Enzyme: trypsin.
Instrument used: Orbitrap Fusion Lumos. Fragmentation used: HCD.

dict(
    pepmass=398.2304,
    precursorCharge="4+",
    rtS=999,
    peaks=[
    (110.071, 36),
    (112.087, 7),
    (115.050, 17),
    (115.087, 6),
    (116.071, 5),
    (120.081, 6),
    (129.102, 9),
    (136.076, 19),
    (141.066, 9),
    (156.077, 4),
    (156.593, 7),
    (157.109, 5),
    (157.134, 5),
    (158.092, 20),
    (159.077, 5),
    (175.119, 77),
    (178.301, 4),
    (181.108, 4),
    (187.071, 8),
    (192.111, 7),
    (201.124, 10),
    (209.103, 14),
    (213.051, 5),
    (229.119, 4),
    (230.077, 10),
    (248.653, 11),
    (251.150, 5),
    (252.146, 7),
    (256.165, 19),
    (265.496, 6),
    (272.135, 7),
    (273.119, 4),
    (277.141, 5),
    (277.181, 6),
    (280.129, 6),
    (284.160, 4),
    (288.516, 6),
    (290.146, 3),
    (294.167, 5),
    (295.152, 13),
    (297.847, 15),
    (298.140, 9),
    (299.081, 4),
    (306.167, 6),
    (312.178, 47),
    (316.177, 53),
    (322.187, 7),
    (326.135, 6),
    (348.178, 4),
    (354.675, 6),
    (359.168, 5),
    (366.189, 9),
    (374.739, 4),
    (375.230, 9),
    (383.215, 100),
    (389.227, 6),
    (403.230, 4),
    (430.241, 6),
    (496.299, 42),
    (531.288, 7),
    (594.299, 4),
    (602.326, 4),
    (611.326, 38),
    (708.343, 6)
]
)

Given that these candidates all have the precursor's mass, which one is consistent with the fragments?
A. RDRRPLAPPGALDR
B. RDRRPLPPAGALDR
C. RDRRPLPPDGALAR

B (RDRRPLPPAGALDR). Matched ions (b and y): 6 for A, 8 for B and 5 for C.

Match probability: 99%
Matched peaks: 112.087 (imm. R-NH3) | 157.109 (y1-H2O) | 158.092 (y1-NH3) | 175.119 (y1) | 265.496 (b6³⁺) | 272.135 (b2) | 273.119 (y2-NH3) | 284.160 (b4-NH3²⁺) | 290.146 (y2) | 297.847 (b7³⁺) | 389.227 (b6-NH3²⁺) | 403.230 (y3) | 531.288 (y5) | 602.326 (y6)